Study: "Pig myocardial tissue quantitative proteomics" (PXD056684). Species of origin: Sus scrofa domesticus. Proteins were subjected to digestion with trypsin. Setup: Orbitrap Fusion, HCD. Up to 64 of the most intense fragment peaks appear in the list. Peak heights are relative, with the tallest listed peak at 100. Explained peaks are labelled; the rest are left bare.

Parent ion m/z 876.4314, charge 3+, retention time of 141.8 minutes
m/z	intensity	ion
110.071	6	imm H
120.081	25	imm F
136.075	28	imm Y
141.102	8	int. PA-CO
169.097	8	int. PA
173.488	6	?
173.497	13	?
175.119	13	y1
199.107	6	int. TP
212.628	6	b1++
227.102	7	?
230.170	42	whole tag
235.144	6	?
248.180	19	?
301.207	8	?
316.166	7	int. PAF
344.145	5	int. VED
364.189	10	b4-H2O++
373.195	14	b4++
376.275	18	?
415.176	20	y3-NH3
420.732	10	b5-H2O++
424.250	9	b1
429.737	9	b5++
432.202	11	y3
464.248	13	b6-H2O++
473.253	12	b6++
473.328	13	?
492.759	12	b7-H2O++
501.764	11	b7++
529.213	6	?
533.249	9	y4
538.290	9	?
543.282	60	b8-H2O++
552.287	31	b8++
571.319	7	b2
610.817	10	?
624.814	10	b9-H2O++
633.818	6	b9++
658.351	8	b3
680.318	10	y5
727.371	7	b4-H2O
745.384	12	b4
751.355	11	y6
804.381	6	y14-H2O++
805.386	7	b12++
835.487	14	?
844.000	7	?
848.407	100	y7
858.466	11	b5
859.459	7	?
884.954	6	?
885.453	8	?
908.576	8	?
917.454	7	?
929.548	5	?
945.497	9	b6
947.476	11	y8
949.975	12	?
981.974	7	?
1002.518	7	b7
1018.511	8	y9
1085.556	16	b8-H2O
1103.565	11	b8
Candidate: [TMT6plex]-H[Carbamidomethyl]FSSLSGTYVEDAVPAFTPC[Carbamidomethyl]R, 0.90
Calculated mass: 2626.2689 Da
Share of listed intensity explained: 77%
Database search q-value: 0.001
Source protein: Cytochrome b-c1 complex subunit 1, mitochondrial (UQCRC1, A0A4X1T0P2)
Protein's organism: Sus scrofa